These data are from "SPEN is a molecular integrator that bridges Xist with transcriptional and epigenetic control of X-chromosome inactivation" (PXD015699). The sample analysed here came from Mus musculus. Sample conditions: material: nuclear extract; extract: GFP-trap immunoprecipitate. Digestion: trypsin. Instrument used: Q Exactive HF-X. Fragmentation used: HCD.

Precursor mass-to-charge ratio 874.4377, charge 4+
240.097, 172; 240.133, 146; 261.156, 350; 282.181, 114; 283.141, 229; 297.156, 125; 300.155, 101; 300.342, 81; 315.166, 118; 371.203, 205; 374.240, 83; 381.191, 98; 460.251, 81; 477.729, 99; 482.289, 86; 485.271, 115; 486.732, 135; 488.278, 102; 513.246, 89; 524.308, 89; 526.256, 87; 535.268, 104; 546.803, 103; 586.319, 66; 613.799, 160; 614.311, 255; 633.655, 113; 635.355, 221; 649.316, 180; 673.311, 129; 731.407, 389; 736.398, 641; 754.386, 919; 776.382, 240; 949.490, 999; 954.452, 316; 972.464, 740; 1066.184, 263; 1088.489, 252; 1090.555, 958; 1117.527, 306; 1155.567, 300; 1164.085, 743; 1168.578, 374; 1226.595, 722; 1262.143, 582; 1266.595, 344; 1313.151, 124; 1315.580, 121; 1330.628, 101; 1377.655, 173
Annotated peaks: 261.156 -> y2 +NK | 374.240 -> y3 +L | 488.278 -> y4 +N | 635.355 -> y5 +F | 736.398 -> y6 +T | 482.289 -> y8^2 +KV | 546.803 -> y9^2 +E | 1090.555 -> y18^2 | 1164.085 -> y19^2 +F | 776.382 -> y19^3 | 1262.143 -> y21^2 +PV | 300.155 -> b3 +GLE | 485.271 -> b5 +GK | 614.311 -> b6 +E | 972.464 -> b9 +QET | 486.732 -> b9^2 | 535.268 -> b10^2 +P | 1168.578 -> b11 +V | 1266.595 -> b22^2 | 1330.628 -> b23^2 +K | 1155.567 -> y19-17^2 | 954.452 -> b9-18 | 477.729 -> b9-18^2 | 526.256 -> b10-18^2 | 649.316 -> b12-18^2 | 586.319 -> a6 | 297.156 -> int(EGK-18) | 315.166 -> int(EGK)
Best match: GLEGKEQETPVFTELSRENEEEKVTFNLNK
ID confidence: almost certain
Other candidates: none
Mods: none; Elemental formula: C151H240N40O55; Calculated monoisotopic mass: 3493.7213 Da; Precursor mass error: +0.1 ppm; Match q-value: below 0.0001; Order not shown by the fragments: G1-E3, G4-K5, Q7-T9, T13-E21, N29-K30